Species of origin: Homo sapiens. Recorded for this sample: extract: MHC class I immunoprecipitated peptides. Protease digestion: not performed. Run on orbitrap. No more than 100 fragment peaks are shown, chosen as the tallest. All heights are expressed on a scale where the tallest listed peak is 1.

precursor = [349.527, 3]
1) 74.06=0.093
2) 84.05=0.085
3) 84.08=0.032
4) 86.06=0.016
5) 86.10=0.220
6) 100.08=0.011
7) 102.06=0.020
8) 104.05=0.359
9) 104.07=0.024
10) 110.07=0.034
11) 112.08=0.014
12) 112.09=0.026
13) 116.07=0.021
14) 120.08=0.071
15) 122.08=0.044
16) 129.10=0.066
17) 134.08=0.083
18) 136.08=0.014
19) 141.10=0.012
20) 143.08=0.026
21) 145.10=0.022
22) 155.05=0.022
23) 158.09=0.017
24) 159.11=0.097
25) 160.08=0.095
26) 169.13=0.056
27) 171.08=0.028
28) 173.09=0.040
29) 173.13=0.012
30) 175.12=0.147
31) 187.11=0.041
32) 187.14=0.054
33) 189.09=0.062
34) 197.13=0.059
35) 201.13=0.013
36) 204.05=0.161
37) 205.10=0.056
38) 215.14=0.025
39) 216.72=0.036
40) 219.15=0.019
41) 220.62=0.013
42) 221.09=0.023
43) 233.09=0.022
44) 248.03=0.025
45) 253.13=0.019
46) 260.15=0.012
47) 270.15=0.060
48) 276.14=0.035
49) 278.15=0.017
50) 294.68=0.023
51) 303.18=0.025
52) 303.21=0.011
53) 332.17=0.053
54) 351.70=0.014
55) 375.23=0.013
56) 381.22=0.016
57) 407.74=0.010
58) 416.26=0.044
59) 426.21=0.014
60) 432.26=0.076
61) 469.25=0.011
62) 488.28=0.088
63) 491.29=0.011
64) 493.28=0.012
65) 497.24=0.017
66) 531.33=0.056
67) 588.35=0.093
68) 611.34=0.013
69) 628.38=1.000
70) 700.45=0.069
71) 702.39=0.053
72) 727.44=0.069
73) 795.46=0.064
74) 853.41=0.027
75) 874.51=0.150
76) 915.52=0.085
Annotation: 175.12 y1, 432.26 y3, 531.33 y4, 628.38 y5, 727.44 y6, 407.74 y7(2+), 915.52 y8, 233.09 b2, 158.09 y1-NH3, 611.34 y5-NH3, 205.10 a2, 159.11 int(SV-CO), 169.13 int(VP-CO), 171.08 int(TS-H2O), 187.11 int(SV), 189.09 int(TS), 197.13 int(VP), 74.06 imm T, 84.05 imm E-H2O, 84.08 imm K-NH3, 102.06 imm E, 104.05 imm M, 112.09 imm R-NH3
Match: MTSVPVKER [99%]
Bond coverage: 7 of 8; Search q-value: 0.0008; From protein: F-box/WD repeat-containing protein 4 (FBXW4, P57775)